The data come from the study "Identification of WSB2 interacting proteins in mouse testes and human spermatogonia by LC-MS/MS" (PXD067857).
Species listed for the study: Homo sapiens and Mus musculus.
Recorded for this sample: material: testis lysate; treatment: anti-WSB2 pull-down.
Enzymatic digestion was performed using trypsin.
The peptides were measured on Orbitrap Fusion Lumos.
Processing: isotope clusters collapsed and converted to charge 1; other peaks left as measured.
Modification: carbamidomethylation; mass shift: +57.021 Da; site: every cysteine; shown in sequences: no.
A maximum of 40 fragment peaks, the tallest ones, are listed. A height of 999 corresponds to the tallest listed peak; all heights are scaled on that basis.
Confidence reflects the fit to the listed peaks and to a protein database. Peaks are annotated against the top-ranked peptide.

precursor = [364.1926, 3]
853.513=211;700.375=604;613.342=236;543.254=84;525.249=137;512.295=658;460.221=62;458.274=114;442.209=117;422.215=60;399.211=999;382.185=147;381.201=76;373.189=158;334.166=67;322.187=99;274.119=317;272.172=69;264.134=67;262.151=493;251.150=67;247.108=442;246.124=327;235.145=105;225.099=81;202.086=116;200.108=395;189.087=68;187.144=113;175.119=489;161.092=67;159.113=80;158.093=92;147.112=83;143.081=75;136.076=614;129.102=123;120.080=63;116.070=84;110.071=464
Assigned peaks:
immonium H	110.071
immonium Y	136.076
y1-NH3	158.093
int(ST-CO)	161.092
y1	175.119
int(ST)	189.087
y3++	200.108
int(HS)	225.099
int(IH)	251.150
y2	262.151
a2	264.134
b2-H2O	274.119
b3-H2O	373.189
y3-H2O	381.201
y3-NH3	382.185
y3	399.211
b4-H2O	460.221
y4	512.295
y5	613.342
y6	700.375
Assignment: QYVSTIHSR
Match probability: 0.99
PTMs: none | Elemental formula: C47H75N15O15 | Share of listed intensity explained: 71% | Bonds covered: 6 of 8 | Protein match: MKIAA0225 protein (Nup205, Q6ZQG1) | Position in protein: 364-372 | Observed mass: 1089.556 Da